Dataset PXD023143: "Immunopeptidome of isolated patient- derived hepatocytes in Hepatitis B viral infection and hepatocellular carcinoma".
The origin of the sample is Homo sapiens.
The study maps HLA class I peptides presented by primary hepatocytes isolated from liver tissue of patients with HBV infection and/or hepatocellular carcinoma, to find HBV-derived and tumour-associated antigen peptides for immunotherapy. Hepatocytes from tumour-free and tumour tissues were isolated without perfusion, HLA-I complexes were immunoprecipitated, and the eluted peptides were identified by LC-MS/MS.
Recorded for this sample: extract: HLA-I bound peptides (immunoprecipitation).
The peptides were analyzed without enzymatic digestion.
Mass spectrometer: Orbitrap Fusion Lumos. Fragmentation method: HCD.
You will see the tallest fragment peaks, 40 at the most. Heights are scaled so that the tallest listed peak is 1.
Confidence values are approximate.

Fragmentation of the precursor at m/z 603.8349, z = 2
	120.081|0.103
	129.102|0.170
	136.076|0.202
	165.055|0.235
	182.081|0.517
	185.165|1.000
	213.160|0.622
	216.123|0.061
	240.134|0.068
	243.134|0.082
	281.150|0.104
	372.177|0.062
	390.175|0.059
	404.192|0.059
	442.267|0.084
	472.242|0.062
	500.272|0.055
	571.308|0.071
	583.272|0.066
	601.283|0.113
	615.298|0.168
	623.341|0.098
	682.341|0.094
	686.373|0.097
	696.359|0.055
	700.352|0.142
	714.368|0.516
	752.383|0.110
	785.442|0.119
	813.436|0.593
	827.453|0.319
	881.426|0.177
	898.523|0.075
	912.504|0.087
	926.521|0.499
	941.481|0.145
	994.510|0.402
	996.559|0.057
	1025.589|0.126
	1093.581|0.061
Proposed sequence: IVIEEKDVVY (almost certain, 99%)
Modifications: none
Molecular formula: C56H91N11O18
Mass error: +0.7 ppm
Explained intensity: 60%
Bonds covered: 8 of 9
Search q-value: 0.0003
Protein's organism: Homo sapiens
Measured neutral mass: 1205.655 Da
Ions assigned: 136.076 is immonium Y | 182.081 is y1 | 185.165 is a2 | 213.160 is b2 | 243.134 is IE internal | 281.150 is y2 | 372.177 is IEE internal | 442.267 is KDVV internal | 472.242 is EKDV internal | 500.272 is IEEK internal | 623.341 is y5 | 752.383 is y6 | 827.453 is b7 | 881.426 is y7 | 898.523 is a8 | 926.521 is b8 | 994.510 is y8 | 1025.589 is b9 | 1093.581 is y9